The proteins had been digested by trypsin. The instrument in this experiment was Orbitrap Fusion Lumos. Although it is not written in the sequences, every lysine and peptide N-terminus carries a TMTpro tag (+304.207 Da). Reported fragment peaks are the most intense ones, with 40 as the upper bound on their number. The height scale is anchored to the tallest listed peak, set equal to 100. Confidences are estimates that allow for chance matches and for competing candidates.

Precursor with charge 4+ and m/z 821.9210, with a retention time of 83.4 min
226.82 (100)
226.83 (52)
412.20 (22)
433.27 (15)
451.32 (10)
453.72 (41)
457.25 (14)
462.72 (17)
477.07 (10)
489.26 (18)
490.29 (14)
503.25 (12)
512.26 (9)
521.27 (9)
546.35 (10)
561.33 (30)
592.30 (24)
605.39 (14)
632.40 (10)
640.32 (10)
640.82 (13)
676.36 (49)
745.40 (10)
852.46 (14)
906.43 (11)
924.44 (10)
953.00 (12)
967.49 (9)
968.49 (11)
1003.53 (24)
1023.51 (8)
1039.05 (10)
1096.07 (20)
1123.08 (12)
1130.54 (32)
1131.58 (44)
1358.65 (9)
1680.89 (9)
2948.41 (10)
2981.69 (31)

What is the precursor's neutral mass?
Using (m/z − 1.00728) × 4, the mass is 3283.655 Da.

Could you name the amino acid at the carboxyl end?
R = arginine.

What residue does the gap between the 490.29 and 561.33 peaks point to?
Between the peaks lies a gap of 71.04, matching alanine (A), for which the residue mass is 71.04.

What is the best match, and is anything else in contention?
GAGADM[Oxidation]TVANATNKEVYDFLATASSR
Estimated confidence: 99%

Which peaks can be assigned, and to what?
676.36 b5 | 1131.58 y18^2 | 1130.54 y10 | 561.33 b4 | 592.30 y6 | 1003.53 y15^2 | 1096.07 y17^2 | 433.27 b2 | 490.29 b3 | 852.46 y8 | 503.25 y5-H2O | 1123.08 y18-NH3^2 | 953.00 y14^2 | 906.43 b7-H2O | 968.49 y9+i | 924.44 b7 | 1039.05 y16^2 | 521.27 y5 | 967.49 y9 | 1358.65 y12 | 1023.51 b8

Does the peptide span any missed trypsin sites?
The chain stayed uncut after K14, which makes 1.

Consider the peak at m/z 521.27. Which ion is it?
m/z 521.27: y5, the last 5 residues (TASSR), charge 1+.

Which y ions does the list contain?
y5, y6, y8, y9, y10, y12, y14, y15, y16, y17 and y18.

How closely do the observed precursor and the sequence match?
By calculation the m/z is 821.9233, which means an error of -2.8 ppm.